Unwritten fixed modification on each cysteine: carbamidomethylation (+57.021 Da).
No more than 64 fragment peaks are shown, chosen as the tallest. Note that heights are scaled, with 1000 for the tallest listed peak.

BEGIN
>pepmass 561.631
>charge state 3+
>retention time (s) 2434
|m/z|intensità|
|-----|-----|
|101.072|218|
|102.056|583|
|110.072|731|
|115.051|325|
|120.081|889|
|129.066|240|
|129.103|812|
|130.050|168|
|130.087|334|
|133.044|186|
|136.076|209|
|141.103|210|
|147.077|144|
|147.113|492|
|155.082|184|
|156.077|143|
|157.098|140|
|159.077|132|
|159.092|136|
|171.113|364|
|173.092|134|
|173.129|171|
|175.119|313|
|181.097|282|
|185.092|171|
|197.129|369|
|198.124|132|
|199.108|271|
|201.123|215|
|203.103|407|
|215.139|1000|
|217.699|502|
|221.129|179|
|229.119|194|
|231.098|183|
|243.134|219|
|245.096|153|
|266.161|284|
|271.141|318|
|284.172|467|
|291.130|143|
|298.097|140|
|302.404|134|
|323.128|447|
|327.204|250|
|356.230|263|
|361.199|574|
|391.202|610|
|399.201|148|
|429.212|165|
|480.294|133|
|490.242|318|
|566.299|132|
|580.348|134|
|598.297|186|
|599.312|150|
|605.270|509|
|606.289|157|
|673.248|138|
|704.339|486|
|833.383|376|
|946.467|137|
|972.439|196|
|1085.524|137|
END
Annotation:
147.11	y1
284.17	y2
399.20	y3
599.31	y5
429.21	y8++
972.44	y9
1085.52	y10
243.13	b2
129.10	y1-H2O
130.09	y1-NH3
266.16	y2-H2O
580.35	b4-H2O
102.06	a1
215.14	a2
110.07	imm. H
Top candidate: EILK[GG]IDGSNTVDHK (0.99)
Chemical formula: C71H119N21O26
Theoretical neutral mass: 1681.8635 Da
Matched intensity: 31%
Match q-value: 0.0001
Precursor neutral mass: 1681.871 Da
Order not fixed by the main ion series: E1-I2, L3-K4, G7-N9, T10-V11

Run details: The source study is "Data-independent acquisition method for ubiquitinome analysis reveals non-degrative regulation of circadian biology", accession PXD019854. The sample was obtained from Homo sapiens. Sample details: strain: U2OS; material: cells; treatment: MG132 (proteasome inhibitor); dose: 10 µM; time: 4 h; medium: DMEM with 10% fetal bovine serum; extract: diGly (K-ε-GG) antibody enrichment; fraction: pool P1. enzyme=trypsin. Instrument: Q Exactive (fragmentation by HCD).